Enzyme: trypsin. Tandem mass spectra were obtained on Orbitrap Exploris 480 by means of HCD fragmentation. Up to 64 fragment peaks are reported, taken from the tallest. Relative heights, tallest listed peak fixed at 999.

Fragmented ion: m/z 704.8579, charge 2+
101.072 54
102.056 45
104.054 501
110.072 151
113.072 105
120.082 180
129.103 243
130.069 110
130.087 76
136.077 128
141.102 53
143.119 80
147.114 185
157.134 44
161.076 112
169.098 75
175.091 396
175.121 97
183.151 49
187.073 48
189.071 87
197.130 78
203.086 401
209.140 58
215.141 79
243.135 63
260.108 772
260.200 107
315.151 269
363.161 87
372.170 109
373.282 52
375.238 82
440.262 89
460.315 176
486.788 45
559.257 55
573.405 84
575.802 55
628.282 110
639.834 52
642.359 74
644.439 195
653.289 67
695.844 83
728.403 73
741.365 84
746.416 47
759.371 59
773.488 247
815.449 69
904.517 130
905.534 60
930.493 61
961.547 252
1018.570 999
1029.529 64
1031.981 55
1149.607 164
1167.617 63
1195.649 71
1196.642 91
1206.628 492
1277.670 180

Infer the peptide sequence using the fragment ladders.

For the precursor at m/z 704.8579 in charge state 2+, the neutral mass is 1407.701 Da.

We read the y series from the C-terminus, starting from water plus a proton (19.018):
y1 147.114: +128.096 = K
y2 260.200: +113.086 = L/I
y3 373.282: +113.082 = L/I
y4 460.315: +87.033 = S
y5 573.405: +113.090 = L/I
y6 644.439: +71.034 = A
y7 773.488: +129.049 = E
y8 904.517: +131.029 = M
y9 961.547: +57.030 = G
y10 1018.570: +57.023 = G
y11 1149.607: +131.037 = M
y12 1206.628: +57.021 = G
y13 1277.670: +71.042 = A
Taking the last y ion from MH+ leaves 131.04 = M

b series from the N-terminal end, starting value H+ (1.007):
b2 203.086: +202.079 = a mass that would fit A + M, or C + V, or D + S, or T + T
b3 260.108: +57.022 = G

The peptide that matches is MAGMGGMEALSLIK, with a calculated mass of 1407.692 Da. The mass differences alone cannot distinguish L from I.

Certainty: very strong, 99%
Peak assignments: imm(E) (102.056) | imm(M) (104.054) | y_1-H2O (129.103) | y_1-NH3 (130.087) | y_1 (147.114) | internal GM-CO (161.076) | a_2 (175.091) | internal GM (189.071) | b_2 (203.086) | b_3 (260.108) | y_2 (260.200) | y_3 (373.282) | y_4 (460.315) | y_5 (573.405) | y_6 (644.439) | precursor-H2O++ (695.844) | y_7 (773.488) | y_8 (904.517) | y_9 (961.547) | y_10 (1018.570) | y_11 (1149.607) | y_12 (1206.628) | y_13 (1277.670)